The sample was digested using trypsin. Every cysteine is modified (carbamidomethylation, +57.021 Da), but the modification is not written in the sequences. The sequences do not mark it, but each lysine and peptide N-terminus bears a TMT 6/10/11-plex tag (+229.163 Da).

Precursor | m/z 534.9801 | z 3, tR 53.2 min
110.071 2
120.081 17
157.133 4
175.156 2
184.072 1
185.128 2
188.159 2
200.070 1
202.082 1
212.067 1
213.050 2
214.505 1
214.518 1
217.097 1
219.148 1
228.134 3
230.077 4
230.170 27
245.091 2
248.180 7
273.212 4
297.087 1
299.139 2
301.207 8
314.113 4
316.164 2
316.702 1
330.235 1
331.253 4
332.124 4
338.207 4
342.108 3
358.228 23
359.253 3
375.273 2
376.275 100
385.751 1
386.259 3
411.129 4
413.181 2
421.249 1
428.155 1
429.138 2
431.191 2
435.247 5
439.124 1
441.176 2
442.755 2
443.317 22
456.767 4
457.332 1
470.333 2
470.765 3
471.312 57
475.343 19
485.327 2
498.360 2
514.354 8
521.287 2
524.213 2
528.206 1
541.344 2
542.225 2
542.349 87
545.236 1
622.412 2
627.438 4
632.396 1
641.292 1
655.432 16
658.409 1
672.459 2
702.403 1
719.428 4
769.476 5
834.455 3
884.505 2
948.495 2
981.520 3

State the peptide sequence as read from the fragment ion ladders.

Precursor at m/z 534.9801 and 3+, hence neutral mass 1601.918 Da.

Beginning at water plus a proton (19.018), read the y ions from the C-terminus:
y1 376.275: +357.257 = K(+229.16)
y2 475.343: +99.068 = V
y3 622.412: +147.069 = F
y4 719.428: +97.016 = N(-17.03)
y5 834.455: +115.027 = D
y6 948.495: +114.040 = N
The gap from the last y ion to the whole peptide (MH+) is 654.43, which corresponds to an unassigned stretch

With a proton (1.007) as the starting point, the b ladder from the N-terminus reads:
b1 301.207: +300.200 = A with the terminal +229.16
b2 358.228: +57.021 = G
b3 471.312: +113.084 = L/I
b4 542.349: +71.037 = A
b5 655.432: +113.083 = L/I
b6 769.476: +114.044 = N
b7 884.505: +115.029 = D
b8 981.520: +97.015 = N(-17.03)
From the last b ion to the whole peptide (MH+ - H2O): 603.40 = an unassigned stretch

The assignment is AGIALNDN[-17.0265]FVK, and calculation gives its mass as 1601.918 Da. The steps do not tell L from I, so the letters chosen there are not shown by the ladders.

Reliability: strong
Fragment matches:
| m/z | ion |
|---|---|
| 120.08 | Imm-F |
| 157.13 | internal IA-28 |
| 185.13 | internal IA |
| 202.08 | internal ND-28 |
| 213.05 | internal DN[-17.0265] |
| 217.10 | internal N[-17.0265]F-28 |
| 228.13 | internal LN |
| 230.08 | internal ND |
| 230.17 | whole tag |
| 245.09 | internal N[-17.0265]F |
| 273.21 | a1 |
| 301.21 | b1 |
| 330.24 | a2 |
| 358.23 | b2 |
| 376.28 | y1 |
| 443.32 | a3 |
| 457.33 | y2-18 |
| 471.31 | b3 |
| 475.34 | y2 |
| 514.35 | a4 |
| 542.35 | b4 |
| 622.41 | y3 |
| 627.44 | a5 |
| 655.43 | b5 |
| 702.40 | y4-17 |
| 719.43 | y4 |
| 769.48 | b6 |
| 834.46 | y5 |
| 884.51 | b7 |
| 948.50 | y6 |
| 981.52 | b8 |